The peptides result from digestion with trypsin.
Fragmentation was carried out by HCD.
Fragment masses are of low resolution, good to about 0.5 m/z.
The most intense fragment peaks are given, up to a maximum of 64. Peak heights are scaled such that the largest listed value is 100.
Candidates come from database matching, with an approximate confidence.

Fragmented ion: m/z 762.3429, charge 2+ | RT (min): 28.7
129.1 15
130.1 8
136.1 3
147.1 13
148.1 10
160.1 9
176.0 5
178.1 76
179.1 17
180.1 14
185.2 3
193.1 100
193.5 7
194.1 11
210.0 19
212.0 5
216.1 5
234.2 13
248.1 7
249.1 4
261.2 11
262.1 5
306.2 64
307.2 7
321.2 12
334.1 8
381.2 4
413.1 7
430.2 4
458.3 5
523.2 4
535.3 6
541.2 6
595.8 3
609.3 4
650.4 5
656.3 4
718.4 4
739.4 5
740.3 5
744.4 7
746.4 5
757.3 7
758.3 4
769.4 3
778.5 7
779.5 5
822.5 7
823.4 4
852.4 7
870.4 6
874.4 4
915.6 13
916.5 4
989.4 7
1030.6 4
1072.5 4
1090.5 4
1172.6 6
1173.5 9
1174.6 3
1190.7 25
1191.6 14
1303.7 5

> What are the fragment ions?
| m/z | ion |
|---|---|
| 147.1 | y1 |
| 234.2 | y2 |
| 321.2 | y3 |
| 535.3 | y5 |
| 650.4 | y6 |
| 778.5 | y7 |
| 915.6 | y8 |
| 458.3 | y8 2+ |
| 1030.6 | y9 |
| 1190.7 | y10 |
| 595.8 | y10 2+ |
| 1303.7 | y11 |
| 334.1 | b2 |
| 609.3 | b4 |
| 746.4 | b5 |
| 874.4 | b6 |
| 989.4 | b7 |
| 1090.5 | b8 |
| 129.1 | y1-H2O |
| 216.1 | y2-H2O |
| 1172.6 | y10-H2O |
| 1173.5 | y10-NH3 |
| 1072.5 | b8-H2O |
| 193.1 | a1 |
| 306.2 | a2 |
| 718.4 | a5 |
| 136.1 | Imm-Y |
| 916.5 | y8 isotope |
| 1174.6 | y10-NH3 isotope |
| 1191.6 | y10 isotope |

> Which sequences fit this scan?
[+57.0215]-YIC[+57.0215]DHQDTLSSK - 85%

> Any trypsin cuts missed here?
There are none.

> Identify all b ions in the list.
b2, b4, b5, b6, b7 and b8.

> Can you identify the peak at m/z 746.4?
m/z 746.4 is b5: the first 5 residues (YICDH), charge 1+.

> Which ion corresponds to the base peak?
m/z 193.1, ion a1, the first residue (Y), charge 1+, minus CO.